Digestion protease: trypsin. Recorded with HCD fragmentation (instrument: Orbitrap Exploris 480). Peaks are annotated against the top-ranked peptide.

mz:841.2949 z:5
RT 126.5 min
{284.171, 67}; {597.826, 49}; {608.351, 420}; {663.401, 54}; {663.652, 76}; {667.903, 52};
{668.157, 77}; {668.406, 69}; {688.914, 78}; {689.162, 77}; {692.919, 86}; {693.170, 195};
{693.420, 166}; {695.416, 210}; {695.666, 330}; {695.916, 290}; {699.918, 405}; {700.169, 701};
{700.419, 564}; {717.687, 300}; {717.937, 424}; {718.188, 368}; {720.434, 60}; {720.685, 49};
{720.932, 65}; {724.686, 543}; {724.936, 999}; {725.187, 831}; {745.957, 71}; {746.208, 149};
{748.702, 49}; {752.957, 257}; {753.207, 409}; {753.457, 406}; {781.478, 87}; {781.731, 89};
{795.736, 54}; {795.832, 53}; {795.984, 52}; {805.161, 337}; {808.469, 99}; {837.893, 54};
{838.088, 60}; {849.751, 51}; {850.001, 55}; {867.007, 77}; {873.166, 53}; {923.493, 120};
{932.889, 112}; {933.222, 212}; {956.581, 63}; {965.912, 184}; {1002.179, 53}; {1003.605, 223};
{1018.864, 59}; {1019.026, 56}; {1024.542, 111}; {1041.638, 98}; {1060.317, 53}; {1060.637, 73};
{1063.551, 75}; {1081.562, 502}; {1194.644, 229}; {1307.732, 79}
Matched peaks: 284.17 y2+, 597.83 y11++, 608.35 y5+, 805.16 b21+++, 808.47 y7+, 837.89 p-NH3^5, 838.09 p-NH3^5 isotope, 923.49 y8+, 932.89 b25+++, 933.22 b25+++ isotope, 965.91 b26+++, 1003.61 b27+++, 1024.54 y9+, 1060.32 b29+++, 1063.55 y10-H2O+, 1081.56 y10+, 1194.64 y11+, 1307.73 y12+
Suggested sequence: FLSRPALPFILRLLRGLAIQHPGTQVLIGTDSIPNLHK (0.90)
Mods: none | Calculated monoisotopic mass: 4201.4368 Da | Intensity explained: 24% | Cleavages seen: 10 of 37 | Neutral mass: 4201.438 Da | Residues the ladder does not order: F1-H21, P22-Q25, S32-I33, P34-L36, H37-K38